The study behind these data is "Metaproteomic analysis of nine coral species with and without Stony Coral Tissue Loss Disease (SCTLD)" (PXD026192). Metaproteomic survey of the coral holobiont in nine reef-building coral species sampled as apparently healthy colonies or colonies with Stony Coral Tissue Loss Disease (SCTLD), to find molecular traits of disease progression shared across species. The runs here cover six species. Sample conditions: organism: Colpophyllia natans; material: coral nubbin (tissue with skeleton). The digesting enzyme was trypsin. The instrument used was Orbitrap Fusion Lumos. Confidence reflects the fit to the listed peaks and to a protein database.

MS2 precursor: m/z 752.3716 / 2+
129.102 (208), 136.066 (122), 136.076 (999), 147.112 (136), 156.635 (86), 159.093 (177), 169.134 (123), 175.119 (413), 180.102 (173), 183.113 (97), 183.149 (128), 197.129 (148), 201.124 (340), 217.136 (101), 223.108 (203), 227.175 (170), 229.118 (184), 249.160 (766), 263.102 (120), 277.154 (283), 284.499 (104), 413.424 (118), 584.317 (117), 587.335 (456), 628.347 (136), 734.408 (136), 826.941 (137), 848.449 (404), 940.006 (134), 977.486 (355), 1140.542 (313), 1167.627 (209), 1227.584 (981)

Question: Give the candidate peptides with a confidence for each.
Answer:
1) YLSYENFPVLCR (near certain)

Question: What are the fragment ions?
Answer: 136.08 Y immonium | 169.13 internal PV-CO | 175.12 y1 | 183.11 internal LS-H2O | 197.13 internal PV | 201.12 internal LS | 249.16 a2 | 277.15 b2 | 587.34 y5 | 734.41 y6 | 848.45 y7 | 977.49 y8 | 1140.54 y9 | 1227.58 y10

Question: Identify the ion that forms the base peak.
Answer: Assignment for m/z 136.076: Y immonium, i.e. the immonium ion of tyrosine.

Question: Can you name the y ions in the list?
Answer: y1, y5, y6, y7, y8, y9 and y10.

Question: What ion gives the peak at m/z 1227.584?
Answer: mz=1227.584; ion=y10; description=the last 10 residues (SYENFPVLCR), charge 1+